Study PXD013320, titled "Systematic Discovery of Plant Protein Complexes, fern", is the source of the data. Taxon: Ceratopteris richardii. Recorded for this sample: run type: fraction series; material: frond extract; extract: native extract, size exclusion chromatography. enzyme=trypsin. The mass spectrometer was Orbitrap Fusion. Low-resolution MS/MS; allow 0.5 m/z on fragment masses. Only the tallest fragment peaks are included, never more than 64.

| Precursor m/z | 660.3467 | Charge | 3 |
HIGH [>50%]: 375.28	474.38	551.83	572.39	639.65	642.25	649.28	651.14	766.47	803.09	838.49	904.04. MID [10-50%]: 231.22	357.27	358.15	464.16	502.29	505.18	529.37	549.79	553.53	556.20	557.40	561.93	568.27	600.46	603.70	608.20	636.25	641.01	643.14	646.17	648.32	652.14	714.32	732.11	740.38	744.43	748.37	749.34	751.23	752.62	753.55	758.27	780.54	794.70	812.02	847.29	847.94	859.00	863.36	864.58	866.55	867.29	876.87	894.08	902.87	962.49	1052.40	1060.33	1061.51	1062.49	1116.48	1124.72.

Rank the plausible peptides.
KVEPVLGGFDADNYVTVR
Confidence in the match: 99%
Other contenders: none found

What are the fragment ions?
y3+ 375.28, y4+ 474.38, y6+ 751.23, y7+ 866.55, y9+ 1052.40, y10++ 600.46, y13++ 714.32, y15++ 812.02, y16++ 876.87, b3+ 357.27, b5+ 553.53, b8+ 780.54, b9++ 464.16, b14++ 753.55, b15++ 803.09, b17++ 902.87

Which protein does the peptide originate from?
Prolyl endopeptidase (KP509_28G031500, A0A8T2RCL4), residues 511 to 528.

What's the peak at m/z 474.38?
The peak at m/z 474.38 is the ion y4+, which here means the last 4 residues (VTVR), charge 1+.

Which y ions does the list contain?
y3, y4, y6, y7, y9, y10, y13, y15 and y16.

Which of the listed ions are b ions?
b3, b5, b8, b9, b14, b15 and b17.